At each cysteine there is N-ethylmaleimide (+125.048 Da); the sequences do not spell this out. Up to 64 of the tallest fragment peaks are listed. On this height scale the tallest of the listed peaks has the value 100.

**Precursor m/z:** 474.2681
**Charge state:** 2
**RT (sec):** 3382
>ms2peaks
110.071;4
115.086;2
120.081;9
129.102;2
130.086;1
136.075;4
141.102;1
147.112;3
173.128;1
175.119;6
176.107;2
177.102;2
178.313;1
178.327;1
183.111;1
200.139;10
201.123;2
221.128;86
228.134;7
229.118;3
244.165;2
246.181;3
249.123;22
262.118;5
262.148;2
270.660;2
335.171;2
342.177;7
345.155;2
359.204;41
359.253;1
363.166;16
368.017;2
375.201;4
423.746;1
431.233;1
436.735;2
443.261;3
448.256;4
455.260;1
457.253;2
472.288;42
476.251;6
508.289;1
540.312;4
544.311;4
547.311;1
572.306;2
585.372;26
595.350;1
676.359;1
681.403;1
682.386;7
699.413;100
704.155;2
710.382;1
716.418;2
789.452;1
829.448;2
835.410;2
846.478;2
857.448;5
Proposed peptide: TFNIIPSR
Estimated confidence: 0.99
Chemical formula: C43H70N12O12
Monoisotopic mass: 946.5236 Da
Bonds covered: 7 of 7
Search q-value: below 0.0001
Cleavage: one end was not made by the enzyme
Stretches of unproven order: none
Annotated peaks:
120.081 F immonium
175.119 y1
221.128 a2
228.134 y4-NH3++
249.123 b2
262.118 internal FN
262.148 y2
335.171 a3
342.177 y3-NH3
345.155 b3-H2O
359.204 y3
363.166 b3
375.201 internal FNI
423.746 y7++
448.256 a4
455.260 y4-NH3
472.288 y4
476.251 b4
572.306 b5-NH3
585.372 y5
681.403 y6-H2O
682.386 y6-NH3
699.413 y6
829.448 y7-NH3
846.478 y7

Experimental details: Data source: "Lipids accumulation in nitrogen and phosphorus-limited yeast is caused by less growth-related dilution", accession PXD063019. Species listed for the study: Yarrowia lipolytica and Rhodotorula toruloides. Sample conditions: strain: IFO0880; material: cells; method: label-free data-dependent acquisition, Orbitrap Fusion Lumos. The proteins underwent trypsin digestion. Fragmentation technique: HCD.